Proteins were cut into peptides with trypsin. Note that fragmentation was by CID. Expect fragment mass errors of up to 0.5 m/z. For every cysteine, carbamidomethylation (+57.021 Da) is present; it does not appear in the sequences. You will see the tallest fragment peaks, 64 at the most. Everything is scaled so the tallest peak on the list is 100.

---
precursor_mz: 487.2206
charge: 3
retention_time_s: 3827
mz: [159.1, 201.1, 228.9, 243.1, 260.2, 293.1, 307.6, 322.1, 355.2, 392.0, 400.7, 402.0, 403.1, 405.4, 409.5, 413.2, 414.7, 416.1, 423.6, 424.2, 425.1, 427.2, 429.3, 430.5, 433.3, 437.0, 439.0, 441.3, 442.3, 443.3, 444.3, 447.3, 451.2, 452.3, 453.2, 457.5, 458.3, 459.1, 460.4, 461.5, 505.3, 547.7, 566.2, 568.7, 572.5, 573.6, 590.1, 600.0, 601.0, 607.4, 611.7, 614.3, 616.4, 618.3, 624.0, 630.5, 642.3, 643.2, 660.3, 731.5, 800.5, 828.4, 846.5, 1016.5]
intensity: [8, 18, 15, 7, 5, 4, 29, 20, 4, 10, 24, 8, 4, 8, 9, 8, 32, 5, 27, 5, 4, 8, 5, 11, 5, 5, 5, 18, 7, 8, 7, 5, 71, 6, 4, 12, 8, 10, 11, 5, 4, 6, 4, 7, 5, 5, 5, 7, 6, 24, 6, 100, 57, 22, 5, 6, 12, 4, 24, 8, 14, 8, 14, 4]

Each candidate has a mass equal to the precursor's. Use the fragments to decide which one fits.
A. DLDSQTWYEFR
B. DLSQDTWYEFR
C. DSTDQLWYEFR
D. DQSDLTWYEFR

B (DLSQDTWYEFR). b and y ions with a match: 10 for A, 13 for B, 10 for C and 8 for D.

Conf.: 0.99
Identified fragments: 322.1 [y2], 451.2 [y3], 614.3 [y4], 307.6 [y4^2+], 800.5 [y5], 400.7 [y5^2+], 1016.5 [y7], 616.4 [y9^2+], 228.9 [b2], 660.3 [b6], 846.5 [b7], 423.6 [b7^2+], 505.3 [b8^2+], 607.4 [y9-H2O^2+], 427.2 [b4-NH3], 642.3 [b6-H2O], 414.7 [b7-H2O^2+], 201.1 [a2], 159.1 [immonium W], 452.3 [y3 isotope], 643.2 [b6-H2O isotope]